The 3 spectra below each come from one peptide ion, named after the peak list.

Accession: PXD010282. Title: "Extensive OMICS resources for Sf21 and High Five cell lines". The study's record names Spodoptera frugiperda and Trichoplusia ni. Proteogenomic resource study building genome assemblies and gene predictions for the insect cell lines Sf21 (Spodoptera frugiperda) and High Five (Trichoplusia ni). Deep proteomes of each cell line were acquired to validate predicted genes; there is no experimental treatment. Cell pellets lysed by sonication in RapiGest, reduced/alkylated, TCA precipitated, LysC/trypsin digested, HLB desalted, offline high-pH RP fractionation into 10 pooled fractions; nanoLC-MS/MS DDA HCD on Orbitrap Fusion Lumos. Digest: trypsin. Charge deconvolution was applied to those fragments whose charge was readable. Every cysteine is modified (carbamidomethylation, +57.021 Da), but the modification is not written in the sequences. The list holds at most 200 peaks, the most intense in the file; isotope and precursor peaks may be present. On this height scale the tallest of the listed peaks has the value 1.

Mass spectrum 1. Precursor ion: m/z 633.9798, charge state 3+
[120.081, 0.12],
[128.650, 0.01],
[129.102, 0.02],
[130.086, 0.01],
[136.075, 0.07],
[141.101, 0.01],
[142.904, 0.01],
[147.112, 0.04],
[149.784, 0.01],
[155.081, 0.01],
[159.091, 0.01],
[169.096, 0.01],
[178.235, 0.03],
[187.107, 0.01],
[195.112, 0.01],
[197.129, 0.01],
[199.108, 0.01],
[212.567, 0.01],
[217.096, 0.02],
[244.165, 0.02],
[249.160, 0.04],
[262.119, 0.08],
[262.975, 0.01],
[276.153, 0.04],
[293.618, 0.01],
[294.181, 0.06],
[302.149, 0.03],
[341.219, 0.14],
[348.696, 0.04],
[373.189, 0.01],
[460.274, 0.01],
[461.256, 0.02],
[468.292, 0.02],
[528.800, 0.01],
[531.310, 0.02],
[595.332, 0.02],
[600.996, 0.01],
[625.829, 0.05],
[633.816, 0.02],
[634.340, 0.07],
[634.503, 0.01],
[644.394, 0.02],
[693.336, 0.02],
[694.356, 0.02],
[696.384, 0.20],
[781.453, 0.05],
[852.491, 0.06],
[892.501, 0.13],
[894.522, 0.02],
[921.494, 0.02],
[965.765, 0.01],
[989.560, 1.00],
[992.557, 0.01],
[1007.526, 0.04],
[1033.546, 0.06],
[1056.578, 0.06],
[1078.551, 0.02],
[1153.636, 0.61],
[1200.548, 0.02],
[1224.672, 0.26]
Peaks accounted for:
  147.11 y1 +K
  244.17 y2 +P
  341.22 y3 +P
  1033.55 y9
  262.12 b2 +FN
  129.10 y1-H2O
  130.09 y1-NH3
  120.08 immonium F
  136.08 immonium Y
Leading candidate: FNVDDYINDNHVLPPK [0.90]
Modified residues: none; Matched intensity: 15%; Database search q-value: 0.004

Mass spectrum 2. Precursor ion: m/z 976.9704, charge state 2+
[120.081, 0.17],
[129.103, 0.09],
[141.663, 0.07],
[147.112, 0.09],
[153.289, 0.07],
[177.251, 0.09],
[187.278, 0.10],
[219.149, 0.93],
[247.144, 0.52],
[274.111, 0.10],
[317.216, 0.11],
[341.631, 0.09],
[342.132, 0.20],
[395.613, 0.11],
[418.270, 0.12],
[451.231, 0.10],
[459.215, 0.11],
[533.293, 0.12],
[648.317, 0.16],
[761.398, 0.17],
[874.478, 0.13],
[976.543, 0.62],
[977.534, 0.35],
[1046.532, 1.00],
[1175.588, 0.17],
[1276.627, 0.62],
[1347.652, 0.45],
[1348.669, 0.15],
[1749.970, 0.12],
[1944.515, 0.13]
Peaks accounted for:
  147.11 y1 +K
  317.22 y3 +AV
  418.27 y4 +T
  533.29 y5 +D
  648.32 y6 +D
  761.40 y7 +L
  874.48 y8 +I
  1046.53 y10 +GD
  1175.59 y11 +E
  1276.63 y12 +T
  1347.65 y13 +A
  247.14 b2 +FV
  129.10 y1-H2O
  459.22 b4-H2O
  219.15 a2
  120.08 immonium F
Leading candidate: FVETEATEGDILDDTAVK [0.99]
Modified residues: none; Matched intensity: 68%; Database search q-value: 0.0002

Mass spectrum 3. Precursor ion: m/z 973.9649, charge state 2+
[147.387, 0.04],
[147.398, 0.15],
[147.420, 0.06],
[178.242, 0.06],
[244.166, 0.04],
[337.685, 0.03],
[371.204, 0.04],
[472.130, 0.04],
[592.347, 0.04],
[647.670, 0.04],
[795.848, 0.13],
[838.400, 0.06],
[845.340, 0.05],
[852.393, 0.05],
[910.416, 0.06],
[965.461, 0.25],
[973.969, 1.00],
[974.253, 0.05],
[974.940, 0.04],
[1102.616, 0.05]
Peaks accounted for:
  244.17 y2 +PK
  1102.62 y9
  371.20 b3 +RVD
  845.34 b7
  795.85 b13++
  852.39 b14++ +I
  965.46 precursor-NH3++
  973.97 precursor++
Leading candidate: RVDDDEDRSNPQYIPK [0.90]
Modified residues: none; Matched intensity: 70%; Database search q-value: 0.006